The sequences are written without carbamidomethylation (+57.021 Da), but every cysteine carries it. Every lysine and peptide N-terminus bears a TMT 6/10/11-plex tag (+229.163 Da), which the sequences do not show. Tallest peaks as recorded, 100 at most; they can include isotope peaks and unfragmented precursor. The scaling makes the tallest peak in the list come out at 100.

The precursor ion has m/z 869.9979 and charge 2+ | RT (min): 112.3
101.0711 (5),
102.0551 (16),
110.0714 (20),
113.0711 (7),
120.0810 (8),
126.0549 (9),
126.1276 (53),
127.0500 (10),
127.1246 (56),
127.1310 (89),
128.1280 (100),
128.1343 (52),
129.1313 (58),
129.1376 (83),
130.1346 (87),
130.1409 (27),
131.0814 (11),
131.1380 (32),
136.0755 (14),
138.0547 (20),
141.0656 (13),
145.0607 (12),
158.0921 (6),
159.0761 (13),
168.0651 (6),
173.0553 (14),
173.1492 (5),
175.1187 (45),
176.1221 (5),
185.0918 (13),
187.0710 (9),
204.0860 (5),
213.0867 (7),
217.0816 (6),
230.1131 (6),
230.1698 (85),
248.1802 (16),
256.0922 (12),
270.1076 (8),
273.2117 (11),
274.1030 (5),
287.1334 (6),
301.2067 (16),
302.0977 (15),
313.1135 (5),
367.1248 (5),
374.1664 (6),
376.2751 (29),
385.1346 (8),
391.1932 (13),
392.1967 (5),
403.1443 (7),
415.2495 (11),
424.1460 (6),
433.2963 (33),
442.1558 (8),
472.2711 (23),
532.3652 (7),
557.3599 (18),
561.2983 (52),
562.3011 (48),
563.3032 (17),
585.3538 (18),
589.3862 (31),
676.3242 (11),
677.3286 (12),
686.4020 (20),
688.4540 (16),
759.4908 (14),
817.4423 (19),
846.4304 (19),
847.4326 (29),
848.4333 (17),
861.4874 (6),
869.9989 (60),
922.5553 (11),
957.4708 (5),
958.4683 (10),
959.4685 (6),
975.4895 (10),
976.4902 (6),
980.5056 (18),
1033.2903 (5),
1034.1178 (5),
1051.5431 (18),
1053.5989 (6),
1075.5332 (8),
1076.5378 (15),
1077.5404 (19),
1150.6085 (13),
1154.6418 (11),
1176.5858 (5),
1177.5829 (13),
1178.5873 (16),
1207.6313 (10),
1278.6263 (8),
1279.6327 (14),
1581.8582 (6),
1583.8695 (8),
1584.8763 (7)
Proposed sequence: ANGITMYAVGVGK
Assignment confidence: 0.99
Mods: only the fixed ones
Chemical formula: C72[13C]8H133N17[15N]2O21S
Monoisotopic mass: 1737.9853 Da
Mass error: -2.3 ppm
Cleavages seen: 12 of 12
Protein match: Matrilin-2 (Matn2, O08746)
Position in protein: 784-796
Taxon: Mus musculus
Identified fragments: 126.1276 -> reporter, 127.1246 -> reporter, 127.1310 -> reporter, 128.1280 -> reporter, 128.1343 -> reporter, 129.1313 -> reporter, 129.1376 -> reporter, 130.1346 -> reporter, 130.1409 -> reporter, 131.1380 -> reporter, 136.0755 -> imm. Y, 230.1698 -> intact tag, 273.2117 -> a1, 301.2067 -> b1, 376.2751 -> y1, 415.2495 -> b2, 433.2963 -> y2, 472.2711 -> b3, 532.3652 -> y3, 557.3599 -> a4, 585.3538 -> b4, 589.3862 -> y4, 686.4020 -> b5, 688.4540 -> y5, 759.4908 -> y6, 817.4423 -> b6, 861.4874 -> precursor-NH3(2+), 869.9989 -> precursor(2+), 922.5553 -> y7, 980.5056 -> b7, 1051.5431 -> b8, 1053.5989 -> y8, 1150.6085 -> b9, 1154.6418 -> y9, 1207.6313 -> b10

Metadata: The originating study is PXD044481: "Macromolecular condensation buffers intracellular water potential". Source organism: Mus musculus. Cleavage enzyme: trypsin. The measurements used Q Exactive as the mass spectrometer and HCD for fragmentation.